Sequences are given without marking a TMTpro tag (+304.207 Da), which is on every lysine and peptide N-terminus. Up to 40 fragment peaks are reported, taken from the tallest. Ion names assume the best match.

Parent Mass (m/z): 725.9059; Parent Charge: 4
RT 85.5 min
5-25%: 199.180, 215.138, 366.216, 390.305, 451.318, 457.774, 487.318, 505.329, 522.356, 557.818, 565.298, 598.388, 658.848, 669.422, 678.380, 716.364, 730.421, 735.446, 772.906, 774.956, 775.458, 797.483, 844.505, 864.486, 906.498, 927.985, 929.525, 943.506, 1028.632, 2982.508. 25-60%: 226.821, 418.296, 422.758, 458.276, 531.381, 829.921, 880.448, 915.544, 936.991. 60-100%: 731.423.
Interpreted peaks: 451.318 y1 +K | 598.388 y2 +F | 735.446 y3 +H | 864.486 y4 +E | 557.818 y6 2+ +HL | 658.848 y8 2+ +SD | 716.364 y9 2+ +D | 772.906 y10 2+ +I | 829.921 y11 2+ +N | 880.448 y12 2+ +T | 936.991 y13 2+ +I | 418.296 b1 +L | 505.329 b2 +S | 731.423 b4 +PE | 844.505 b5 +I | 915.544 b6 +A | 1028.632 b7 +I | 927.985 y13-H2O 2+ | 487.318 b2-H2O | 390.305 a1 | 215.138 int(IT)
Plausible peptides: {"LSPEIAIITNIDSDHLEHFK": 0.99}
PTMs: only the fixed ones | Elemental formula: C119[13C]14H212N28[15N]4O39 | Calculated mass: 2899.5941 Da | Precursor mass error: +0.2 ppm | Intensity explained: 60% | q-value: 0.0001 | Protein's organism: Bdellovibrio bacteriovorus | Neutral mass: 2899.594 Da

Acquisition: The sample is from Bdellovibrio bacteriovorus HD100. Sample details: strain: HD100 and K-12 MG1655; material: cell pellet; genotype: wild type; medium: Ca/HEPES buffer. Proteolysis: trypsin. Mass spectrometer: Orbitrap Fusion Lumos.